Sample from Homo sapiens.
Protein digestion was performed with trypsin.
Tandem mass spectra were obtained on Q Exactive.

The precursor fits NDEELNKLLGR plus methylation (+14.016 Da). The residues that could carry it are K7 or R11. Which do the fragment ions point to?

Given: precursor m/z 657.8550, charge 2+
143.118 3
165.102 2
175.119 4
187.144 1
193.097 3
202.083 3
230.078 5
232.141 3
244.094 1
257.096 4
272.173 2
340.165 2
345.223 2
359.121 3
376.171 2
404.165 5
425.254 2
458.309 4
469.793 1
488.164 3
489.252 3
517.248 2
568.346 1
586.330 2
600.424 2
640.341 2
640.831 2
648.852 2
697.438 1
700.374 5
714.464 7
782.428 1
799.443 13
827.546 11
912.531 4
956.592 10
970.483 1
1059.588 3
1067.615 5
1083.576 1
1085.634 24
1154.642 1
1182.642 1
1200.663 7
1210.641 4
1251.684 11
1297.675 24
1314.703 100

y1 at 175.119, y2 at 232.141 and y4 at 458.309 will fit K7 but will not fit R11. Position of the modification: K7. Written out: NDEELNK[Methyl]LLGR.

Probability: 0.90
Annotated peaks:
- 175.119: y1
- 232.141: y2
- 345.223: y3
- 458.309: y4
- 600.424: y5
- 714.464: y6
- 827.546: y7
- 956.592: y8
- 1085.634: y9
- 1200.663: y10
- 230.078: b2
- 359.121: b3
- 488.164: b4
- 970.483: b8
- 1083.576: b9
- 697.438: y6-NH3
- 469.793: y8-H2O++
- 1067.615: y9-H2O
- 1182.642: y10-H2O
- 202.083: a2
- 648.852: p-H2O++
- 1314.703: p